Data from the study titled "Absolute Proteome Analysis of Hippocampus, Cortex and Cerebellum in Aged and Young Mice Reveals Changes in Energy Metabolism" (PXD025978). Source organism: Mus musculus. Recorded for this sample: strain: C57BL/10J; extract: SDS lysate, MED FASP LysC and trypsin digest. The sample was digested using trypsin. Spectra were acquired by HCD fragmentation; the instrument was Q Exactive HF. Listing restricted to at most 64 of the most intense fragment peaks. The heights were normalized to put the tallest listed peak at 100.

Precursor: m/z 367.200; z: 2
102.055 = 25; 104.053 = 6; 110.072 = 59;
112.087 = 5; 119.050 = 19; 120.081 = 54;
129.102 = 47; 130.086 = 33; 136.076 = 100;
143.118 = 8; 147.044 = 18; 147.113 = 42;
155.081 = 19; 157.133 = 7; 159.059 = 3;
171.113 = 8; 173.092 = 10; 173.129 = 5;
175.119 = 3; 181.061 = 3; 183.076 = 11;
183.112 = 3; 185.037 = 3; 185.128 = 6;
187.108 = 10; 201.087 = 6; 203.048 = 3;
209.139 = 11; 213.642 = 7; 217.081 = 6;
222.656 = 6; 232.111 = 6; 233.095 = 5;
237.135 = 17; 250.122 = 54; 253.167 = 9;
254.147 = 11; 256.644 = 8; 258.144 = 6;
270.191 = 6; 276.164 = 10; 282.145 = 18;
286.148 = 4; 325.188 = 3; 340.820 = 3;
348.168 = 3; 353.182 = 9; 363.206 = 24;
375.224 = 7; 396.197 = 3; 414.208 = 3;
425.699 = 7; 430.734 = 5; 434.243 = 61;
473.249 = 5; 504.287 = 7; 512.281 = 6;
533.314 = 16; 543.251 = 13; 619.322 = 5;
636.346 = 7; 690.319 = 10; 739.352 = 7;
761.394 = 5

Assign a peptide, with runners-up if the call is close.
{"EAVAICK": 0.98}

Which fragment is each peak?
a1: 102.055
y1-H2O: 129.102
y1-NH3: 130.086
y1: 147.113
a2: 173.092
b2-H2O: 183.076
b2: 201.087
y2-H2O: 232.111
y2-NH3: 233.095
y2: 250.122
b3-H2O: 282.145
b4-H2O: 353.182
y3: 363.206
y4: 434.243
y5: 533.314

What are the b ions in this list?
b2.

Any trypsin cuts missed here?
It has none.